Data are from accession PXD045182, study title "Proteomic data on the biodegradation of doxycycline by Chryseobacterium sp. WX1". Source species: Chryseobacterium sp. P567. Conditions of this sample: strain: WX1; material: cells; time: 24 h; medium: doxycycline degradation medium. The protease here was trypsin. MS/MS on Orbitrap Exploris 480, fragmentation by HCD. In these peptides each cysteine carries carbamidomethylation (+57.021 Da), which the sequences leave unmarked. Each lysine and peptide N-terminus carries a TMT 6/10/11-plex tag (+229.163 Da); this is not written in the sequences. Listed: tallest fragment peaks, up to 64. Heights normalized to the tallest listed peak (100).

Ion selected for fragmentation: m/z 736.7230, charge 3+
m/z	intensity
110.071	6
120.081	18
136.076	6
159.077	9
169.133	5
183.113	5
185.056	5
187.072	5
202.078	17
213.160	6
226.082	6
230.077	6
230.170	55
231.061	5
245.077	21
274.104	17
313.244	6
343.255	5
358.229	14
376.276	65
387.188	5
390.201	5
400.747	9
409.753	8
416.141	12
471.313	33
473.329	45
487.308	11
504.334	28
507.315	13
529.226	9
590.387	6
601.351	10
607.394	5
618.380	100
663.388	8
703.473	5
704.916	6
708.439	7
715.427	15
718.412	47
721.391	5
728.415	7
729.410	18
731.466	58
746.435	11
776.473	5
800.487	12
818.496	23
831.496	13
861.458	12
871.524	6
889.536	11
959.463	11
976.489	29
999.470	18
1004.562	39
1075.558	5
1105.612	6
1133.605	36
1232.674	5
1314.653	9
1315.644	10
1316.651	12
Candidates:
  QLFISADEVDDQNQK (confidence 0.99)
Molecular formula: C90[13C]8H156N22[15N]2O33 | Matched intensity: 67% | Cleavages seen: 13 of 14 | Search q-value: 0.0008 | From protein: DNA polymerase III subunit delta (EU348_03490, A0A411DIU5) | Location: 117-131 | Order not fixed by the main ion series: Q12-N13
Assignments:
mz,ion
120.08,immonium F
159.08,internal-SA
187.07,internal-AD
230.17,intact tag
231.06,internal-DD
245.08,internal-DE
274.10,internal-SAD
358.23,b1
376.28,y1
387.19,internal-ISAD
471.31,b2
487.31,y2-NH3
504.33,y2
590.39,a3
601.35,b3-NH3
618.38,b3
703.47,a4
729.41,y4-NH3
731.47,b4
746.44,y4
800.49,b5-H2O
818.50,b5
861.46,y5
871.52,b6-H2O
889.54,b6
959.46,y6-NH3
976.49,y6
1004.56,b7
1075.56,y7
1105.61,a8
1133.61,b8
1232.67,b9